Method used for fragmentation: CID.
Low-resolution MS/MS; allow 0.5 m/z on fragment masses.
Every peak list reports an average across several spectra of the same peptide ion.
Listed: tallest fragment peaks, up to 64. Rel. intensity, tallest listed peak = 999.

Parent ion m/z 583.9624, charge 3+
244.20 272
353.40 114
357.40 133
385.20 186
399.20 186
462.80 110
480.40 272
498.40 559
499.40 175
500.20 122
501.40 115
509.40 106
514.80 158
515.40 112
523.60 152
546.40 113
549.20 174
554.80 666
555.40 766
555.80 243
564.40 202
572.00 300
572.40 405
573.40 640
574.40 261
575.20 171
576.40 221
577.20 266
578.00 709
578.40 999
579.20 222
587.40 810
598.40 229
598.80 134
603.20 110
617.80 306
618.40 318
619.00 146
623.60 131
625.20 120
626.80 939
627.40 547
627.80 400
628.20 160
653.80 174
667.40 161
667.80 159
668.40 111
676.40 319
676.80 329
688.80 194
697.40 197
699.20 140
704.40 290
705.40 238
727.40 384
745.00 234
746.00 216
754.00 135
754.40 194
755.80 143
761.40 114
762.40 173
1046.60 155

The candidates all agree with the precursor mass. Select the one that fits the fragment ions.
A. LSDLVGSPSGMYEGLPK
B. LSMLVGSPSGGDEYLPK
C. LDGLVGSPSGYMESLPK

Chosen: C (LDGLVGSPSGYMESLPK).

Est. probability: 0.99
Ion assignments: 244.20 y2, 357.40 y3, 399.20 b4, 462.80 y8 2+, 480.40 b5-H2O, 498.40 b5, 499.40 b5 iso1, 514.80 b11-H2O 2+, 554.80 y10 2+, 555.40 b6, 573.40 y5, 574.40 y5 iso1, 578.40 prec-H2O 3+, 598.40 y11 2+, 626.80 y12 2+, 653.80 b13 2+, 676.80 y13 2+, 697.40 b14 2+, 704.40 y6, 745.00 b15-H2O 2+, 754.00 b15 2+, 761.40 y15 2+, 1046.60 b11